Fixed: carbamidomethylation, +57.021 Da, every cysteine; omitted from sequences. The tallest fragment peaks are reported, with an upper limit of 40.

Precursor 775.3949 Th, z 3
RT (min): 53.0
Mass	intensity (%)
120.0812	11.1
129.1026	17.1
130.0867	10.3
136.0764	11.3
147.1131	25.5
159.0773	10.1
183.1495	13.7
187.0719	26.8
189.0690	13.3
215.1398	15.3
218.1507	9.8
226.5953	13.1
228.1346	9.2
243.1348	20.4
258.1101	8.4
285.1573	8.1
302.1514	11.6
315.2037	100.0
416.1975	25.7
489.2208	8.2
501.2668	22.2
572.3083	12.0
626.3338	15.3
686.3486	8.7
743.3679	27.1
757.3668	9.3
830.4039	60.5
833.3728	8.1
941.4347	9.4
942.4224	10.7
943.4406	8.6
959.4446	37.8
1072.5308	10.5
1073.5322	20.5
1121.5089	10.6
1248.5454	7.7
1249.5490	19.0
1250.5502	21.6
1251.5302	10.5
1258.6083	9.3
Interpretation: GGSGGPKEEKNPIDFVLGFM[+15.9949]TK
Estimated confidence: 60%
Labelled peaks: y1+ (147.1131) | y9+ (1073.5322) | b15++ (757.3668) | y1-H2O+ (129.1026) | y1-NH3+ (130.0867) | b12-NH3+ (1121.5089) | imm. F (120.0812)
Likely also present: MGINPIMM[+15.9949]SAGELESGNAGEPAK/3 at m/z 774.03, with b2+ (189.0690) | y2+ (218.1507) | b3+ (302.1514) | y3+ (315.2037) | b4+ (416.1975) | y5+ (501.2668) | b6+ (626.3338) | y7+ (686.3486) | y8+ (743.3679) | y9+ (830.4039) | y10+ (959.4446) | y11+ (1072.5308) | b12+ (1248.5454)

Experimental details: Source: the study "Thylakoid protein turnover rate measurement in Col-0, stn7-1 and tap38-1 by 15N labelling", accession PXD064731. The origin of the sample is Arabidopsis thaliana. Recorded for this sample: strain: Col-0; genotype: wild type; treatment: 15N metabolic labelling. The proteins underwent trypsin digestion. Acquisition: HCD on Orbitrap Exploris 240.